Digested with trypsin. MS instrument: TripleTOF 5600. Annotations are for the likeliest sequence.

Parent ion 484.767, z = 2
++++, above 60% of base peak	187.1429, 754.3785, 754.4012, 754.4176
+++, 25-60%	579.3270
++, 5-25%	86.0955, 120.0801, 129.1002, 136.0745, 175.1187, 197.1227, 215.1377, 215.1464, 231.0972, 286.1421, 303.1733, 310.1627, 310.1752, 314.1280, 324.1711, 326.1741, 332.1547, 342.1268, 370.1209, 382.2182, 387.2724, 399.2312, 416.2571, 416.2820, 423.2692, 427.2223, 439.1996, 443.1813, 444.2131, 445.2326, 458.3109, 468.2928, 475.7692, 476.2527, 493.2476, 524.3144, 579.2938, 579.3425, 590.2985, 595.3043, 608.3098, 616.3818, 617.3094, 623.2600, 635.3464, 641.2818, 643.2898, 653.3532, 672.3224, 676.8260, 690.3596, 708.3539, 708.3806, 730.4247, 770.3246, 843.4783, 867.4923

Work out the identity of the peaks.
y2 310.1752; y4 524.3144; y5 653.3532; y6 754.4012; y7 867.4923; b2 215.1377; b4 445.2326; y5-H2O 635.3464; b4-H2O 427.2223; a2 187.1429; p-H2O++ 475.7692; p-NH3++ 476.2527; imm L/I 86.0955; imm Y 136.0745

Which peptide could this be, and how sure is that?
TLTETIYK
Reliability: 99%

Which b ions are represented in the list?
b2 and b4.

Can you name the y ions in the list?
y2, y4, y5, y6 and y7.